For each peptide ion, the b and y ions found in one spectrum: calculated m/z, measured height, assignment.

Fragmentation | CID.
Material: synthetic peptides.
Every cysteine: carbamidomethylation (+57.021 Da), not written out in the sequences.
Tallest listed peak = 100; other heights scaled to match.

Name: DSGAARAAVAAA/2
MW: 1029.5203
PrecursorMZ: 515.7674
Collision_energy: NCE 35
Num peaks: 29
161.09 3 y2
203.07 1 b2
232.13 6 y3
260.09 1 b3
315.15 1 b7 2+
315.19 1 y7 2+
331.12 7 b4
331.20 7 y4
350.67 1 b8 2+
350.71 1 y8 2+
386.23 1 y9 2+
400.21 2 b9 2+
402.16 2 b5
402.23 2 y5
414.74 1 y10 2+
435.73 21 b10 2+
458.25 1 y11 2+
471.24 100 b11 2+
473.27 1 y6
558.26 1 b6
629.30 3 b7
629.37 3 y7
700.34 14 b8
700.41 14 y8
771.45 1 y9
799.41 23 b9
828.47 1 y10
870.44 15 b10
941.48 1 b11

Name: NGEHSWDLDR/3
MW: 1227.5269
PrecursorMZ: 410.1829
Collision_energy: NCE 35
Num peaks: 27
145.58 1 y2 2+
172.07 7 b2
175.12 23 y1
202.12 25 y3 2+
219.59 2 b4 2+
259.63 17 y4 2+
263.11 2 b5 2+
290.15 67 y2
301.11 3 b3
352.67 8 y5 2+
356.15 17 b6 2+
396.19 52 y6 2+
403.23 100 y3
413.66 2 b7 2+
438.17 8 b4
464.72 13 y7 2+
470.20 5 b8 2+
518.26 82 y4
525.21 2 b5
527.71 7 b9 2+
529.24 49 y8 2+
557.75 83 y9 2+
704.34 3 y5
711.28 2 b6
791.37 4 y6
826.31 2 b7
928.43 1 y7

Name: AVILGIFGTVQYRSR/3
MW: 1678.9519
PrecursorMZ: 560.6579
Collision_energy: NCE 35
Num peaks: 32
171.11 4 b2
175.12 1 y1
262.15 1 y2
284.20 17 b3
291.16 1 y4 2+
355.19 2 y5 2+
397.28 15 b4
404.72 3 y6 2+
418.25 1 y3
454.30 5 b5
455.25 9 y7 2+
483.76 17 y8 2+
557.29 1 y9 2+
567.39 2 b6
581.32 1 y4
613.84 10 y10 2+
642.35 100 y11 2+
698.89 50 y12 2+
709.37 3 y5
709.91 3 b13 2+
714.45 7 b7
753.43 1 b14 2+
755.43 100 y13 2+
771.48 5 b8
808.44 1 y6
872.52 1 b9
909.49 3 y7
966.51 1 y8
971.59 1 b10
1099.65 1 b11
1113.58 1 y9
1283.69 1 y11

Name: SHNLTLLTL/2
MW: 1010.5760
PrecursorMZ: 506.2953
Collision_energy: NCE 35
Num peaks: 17
225.10 1 b2
233.15 65 y2
277.14 2 b5 2+
339.14 1 b3
346.23 20 y3
390.22 5 b7 2+
440.75 100 b8 2+
452.23 4 b4
459.32 8 y4
462.78 6 y8 2+
553.27 8 b5
560.37 4 y5
666.36 21 b6
673.45 1 y6
779.44 100 b7
787.49 1 y7
880.49 19 b8

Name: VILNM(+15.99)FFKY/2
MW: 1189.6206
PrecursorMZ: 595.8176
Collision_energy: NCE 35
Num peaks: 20
182.08 8 y1
213.16 22 b2
310.18 44 y2
326.24 8 b3
376.18 1 y5 2+
433.20 1 y6 2+
440.29 2 b4
457.24 12 y3
489.74 37 y7 2+
505.28 23 b8 2+
546.28 6 y8 2+
587.32 21 b5
604.31 9 y4
734.39 10 b6
751.35 9 y5
865.39 50 y6
881.46 66 b7
978.48 100 y7
1009.55 30 b8
1091.56 3 y8

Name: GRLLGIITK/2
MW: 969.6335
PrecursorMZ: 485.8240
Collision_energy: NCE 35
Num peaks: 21
147.11 8 y1
214.13 4 b2
248.16 42 y2
249.16 4 b5 2+
266.18 1 y5 2+
305.71 1 b6 2+
327.21 2 b3
361.24 16 y3
362.25 4 b7 2+
379.26 1 y7 2+
412.77 19 b8 2+
440.30 7 b4
457.31 2 y8 2+
474.33 2 y4
497.32 6 b5
531.35 8 y5
610.40 54 b6
644.43 4 y6
723.49 100 b7
757.52 9 y7
824.54 37 b8

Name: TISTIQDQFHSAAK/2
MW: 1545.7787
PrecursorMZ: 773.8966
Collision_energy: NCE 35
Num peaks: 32
218.15 1 y2
289.19 2 y3
302.17 1 b3
376.22 11 y4
394.71 1 y7 2+
403.22 1 b4
452.22 1 y8 2+
513.28 11 y5
516.25 5 y9 2+
516.30 5 b5
572.79 6 y10 2+
586.29 1 b10 2+
623.31 13 y11 2+
644.36 2 b6
660.35 12 y6
665.33 1 b12 2+
666.83 100 y12 2+
700.84 1 b13 2+
723.37 5 y13 2+
759.39 6 b7
788.40 15 y7
887.45 1 b8
903.43 34 y8
1031.49 61 y9
1034.52 2 b9
1144.57 15 y10
1171.57 14 b10
1245.62 6 y11
1258.61 4 b11
1329.64 6 b12
1332.65 21 y12
1400.68 8 b13

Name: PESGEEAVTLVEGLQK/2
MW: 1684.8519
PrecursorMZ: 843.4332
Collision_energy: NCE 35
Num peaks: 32
275.17 3 y2
314.13 4 b3
371.16 3 b4
388.26 4 y3
444.26 1 y8 2+
445.28 23 y4
500.20 15 b5
529.32 2 y10 2+
574.32 35 y5
629.24 19 b6
658.36 1 y12 2+
673.39 41 y6
700.28 24 b7
730.39 3 y14 2+
786.47 34 y7
794.91 5 y15 2+
799.35 46 b8
887.52 100 y8
900.39 13 b9
986.59 44 y9
1013.48 15 b10
1057.63 42 y10
1112.55 19 b11
1186.67 33 y11
1241.59 14 b12
1298.61 5 b13
1315.71 6 y12
1372.73 10 y13
1411.70 8 b14
1459.76 32 y14
1539.75 5 b15
1588.81 2 y15

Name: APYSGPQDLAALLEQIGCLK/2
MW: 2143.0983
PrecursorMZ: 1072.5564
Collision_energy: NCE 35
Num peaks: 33
332.16 2 b3
419.19 10 b4
420.23 5 y3
476.21 9 b5
477.25 26 y4
573.27 10 b6
590.33 30 y5
608.34 12 y11 2+
701.33 23 b7
718.39 57 y6
722.40 20 y13 2+
786.43 6 y14 2+
816.35 33 b8
847.43 100 y7
863.46 17 y16 2+
929.44 32 b9
960.52 73 y8
1000.47 96 b10
1144.64 93 y10
1184.59 25 b12
1215.68 81 y11
1297.68 21 b13
1328.76 67 y12
1426.72 42 b14
1443.79 14 y13
1554.78 8 b15
1667.86 21 b16
1668.90 23 y15
1724.89 5 b17
1725.92 20 y16
1812.95 8 y17
1976.02 7 y18
1998.00 20 b19

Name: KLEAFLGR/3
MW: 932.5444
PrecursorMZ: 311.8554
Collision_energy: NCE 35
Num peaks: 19
173.12 30 y3 2+
175.12 11 y1
186.12 1 b3 2+
221.64 1 b4 2+
232.14 96 y2
242.19 1 b2
246.65 11 y4 2+
282.17 3 y5 2+
295.17 24 b5 2+
345.22 100 y3
351.71 61 b6 2+
371.23 3 b3
380.22 1 b7 2+
403.23 2 y7 2+
442.27 52 b4
492.29 3 y4
563.33 1 y5
589.33 44 b5
702.42 1 b6

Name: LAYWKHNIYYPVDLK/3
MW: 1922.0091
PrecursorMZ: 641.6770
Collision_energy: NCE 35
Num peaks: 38
185.13 1 b2
188.12 1 y3 2+
260.20 19 y2
286.18 1 y5 2+
348.19 2 b3
367.71 1 y6 2+
375.22 1 y3
400.22 1 b6 2+
449.24 1 y7 2+
457.24 10 b7 2+
474.29 1 y4
513.78 31 b8 2+
534.27 2 b4
562.80 1 y9 2+
571.34 19 y5
595.31 17 b9 2+
631.33 3 y10 2+
676.84 16 b10 2+
695.38 6 y11 2+
725.37 1 b11 2+
734.41 17 y6
774.90 2 b12 2+
788.42 17 y12 2+
799.42 1 b6
832.42 100 b13 2+
869.95 49 y13 2+
888.96 4 b14 2+
897.47 37 y7
905.47 9 y14 2+
913.47 3 b7
1010.56 3 y8
1026.55 2 b8
1124.60 2 y9
1189.62 2 b9
1261.66 2 y10
1352.68 4 b10
1389.75 1 y11
1449.73 1 b11

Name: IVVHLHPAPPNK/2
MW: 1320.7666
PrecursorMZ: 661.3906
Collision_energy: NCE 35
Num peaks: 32
213.16 4 b2
261.16 2 y2
312.18 1 y6 2+
312.23 1 b3
350.22 5 b6 2+
358.21 6 y3
380.71 1 y7 2+
398.75 1 b7 2+
434.26 2 b8 2+
437.25 19 y8 2+
449.29 14 b4
455.26 96 y4
482.79 2 b9 2+
505.78 30 y9 2+
526.30 6 y5
531.32 1 b10 2+
555.31 34 y10 2+
562.37 34 b5
588.34 6 b11 2+
604.85 11 y11 2+
623.35 52 y6
699.43 47 b6
760.41 36 y7
796.48 3 b7
867.52 100 b8
873.49 24 y8
964.57 4 b9
1010.55 15 y9
1061.63 1 b10
1109.62 8 y10
1175.67 2 b11
1208.69 1 y11

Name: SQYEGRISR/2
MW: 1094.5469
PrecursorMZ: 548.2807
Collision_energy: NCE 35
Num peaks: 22
175.12 32 y1
216.10 70 b2
262.15 19 y2
266.17 3 y4 2+
294.68 100 y5 2+
359.20 8 y6 2+
361.17 8 b6 2+
375.24 36 y3
379.16 22 b3
440.74 44 y7 2+
461.22 1 b8 2+
504.76 15 y8 2+
508.20 13 b4
531.34 62 y4
565.23 1 b5
588.36 32 y5
717.40 11 y6
721.33 25 b6
834.41 12 b7
880.46 15 y7
921.44 44 b8
1008.52 1 y8